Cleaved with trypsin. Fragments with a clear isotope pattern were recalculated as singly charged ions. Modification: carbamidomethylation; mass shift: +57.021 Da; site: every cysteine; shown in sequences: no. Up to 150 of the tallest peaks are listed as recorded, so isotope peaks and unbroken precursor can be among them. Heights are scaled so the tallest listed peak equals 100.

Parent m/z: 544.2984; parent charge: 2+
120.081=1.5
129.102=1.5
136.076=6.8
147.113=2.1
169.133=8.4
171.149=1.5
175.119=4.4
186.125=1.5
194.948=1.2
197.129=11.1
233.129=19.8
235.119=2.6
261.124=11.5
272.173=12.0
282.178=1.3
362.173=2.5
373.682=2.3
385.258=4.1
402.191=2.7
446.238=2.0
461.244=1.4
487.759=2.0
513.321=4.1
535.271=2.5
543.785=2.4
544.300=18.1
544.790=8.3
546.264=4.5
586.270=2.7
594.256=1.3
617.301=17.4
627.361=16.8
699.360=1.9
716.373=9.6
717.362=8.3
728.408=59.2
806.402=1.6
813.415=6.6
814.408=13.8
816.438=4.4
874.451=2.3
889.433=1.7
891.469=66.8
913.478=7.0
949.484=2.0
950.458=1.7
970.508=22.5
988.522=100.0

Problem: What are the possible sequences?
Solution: VPYTNQLPR
Probability: 99%

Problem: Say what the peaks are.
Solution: 136.076: Imm-Y | 169.133: a2 | 175.119: y1 | 197.129: b2 | 233.129: int. PY-CO | 261.124: int. PY | 272.173: y2 | 362.173: int. PYT | 385.258: y3 | 446.238: y7^2 | 461.244: b4 | 513.321: y4 | 544.300: p^2 | 627.361: y5 | 717.362: int. PYTNQL | 728.408: y6 | 816.438: b7 | 874.451: y7-NH3 | 891.469: y7 | 913.478: b8 | 970.508: y8-H2O | 988.522: y8

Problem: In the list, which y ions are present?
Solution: y1, y2, y3, y4, y5, y6, y7 and y8.

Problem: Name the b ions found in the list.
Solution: b2, b4, b7 and b8.

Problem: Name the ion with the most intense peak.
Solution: The ion y8 accounts for m/z 988.522: the last 8 residues (PYTNQLPR), charge 1+.

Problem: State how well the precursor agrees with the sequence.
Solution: A theoretical m/z of 544.2984 puts the error at 0.0 ppm.